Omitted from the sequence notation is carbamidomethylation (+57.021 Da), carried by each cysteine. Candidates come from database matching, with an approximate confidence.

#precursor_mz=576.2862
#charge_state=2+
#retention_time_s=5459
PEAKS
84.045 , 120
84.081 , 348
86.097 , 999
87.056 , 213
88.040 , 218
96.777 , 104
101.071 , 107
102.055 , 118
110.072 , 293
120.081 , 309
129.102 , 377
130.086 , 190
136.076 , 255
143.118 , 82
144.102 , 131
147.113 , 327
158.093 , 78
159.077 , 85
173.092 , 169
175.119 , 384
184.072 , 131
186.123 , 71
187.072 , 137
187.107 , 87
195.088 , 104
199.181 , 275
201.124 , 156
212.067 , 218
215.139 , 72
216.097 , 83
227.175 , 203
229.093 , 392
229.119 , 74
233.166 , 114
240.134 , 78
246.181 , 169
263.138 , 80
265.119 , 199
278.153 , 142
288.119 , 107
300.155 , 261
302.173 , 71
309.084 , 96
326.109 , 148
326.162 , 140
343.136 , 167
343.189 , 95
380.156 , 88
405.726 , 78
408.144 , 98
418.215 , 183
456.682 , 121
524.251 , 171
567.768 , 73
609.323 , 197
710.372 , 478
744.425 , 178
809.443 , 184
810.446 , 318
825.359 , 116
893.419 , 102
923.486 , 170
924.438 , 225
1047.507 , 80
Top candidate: NNNVTSFEVK
Chance of being right: 99%
Modifications: none
Mass error: -3.5 ppm
Cleavages seen: 6 of 9
Peak identities: immonium E-H2O at 84.045; immonium K-NH3 at 84.081; a1 at 87.056; immonium E at 102.055; immonium F at 120.081; y1-H2O at 129.102; y1-NH3 at 130.086; y1 at 147.113; b2-NH3 at 212.067; b2 at 229.093; y2 at 246.181; b3-NH3 at 326.109; b3 at 343.136; y5 at 609.323; y6 at 710.372; y7 at 809.443; y8 at 923.486

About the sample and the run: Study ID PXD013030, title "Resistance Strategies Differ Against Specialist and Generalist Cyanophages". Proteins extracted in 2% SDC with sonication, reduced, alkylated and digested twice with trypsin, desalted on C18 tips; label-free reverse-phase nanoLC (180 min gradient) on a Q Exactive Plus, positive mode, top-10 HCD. Sample conditions: organism: Synechococcus; treatment: cyanophage infection. The peptides result from digestion with trypsin. Fragmentation by HCD.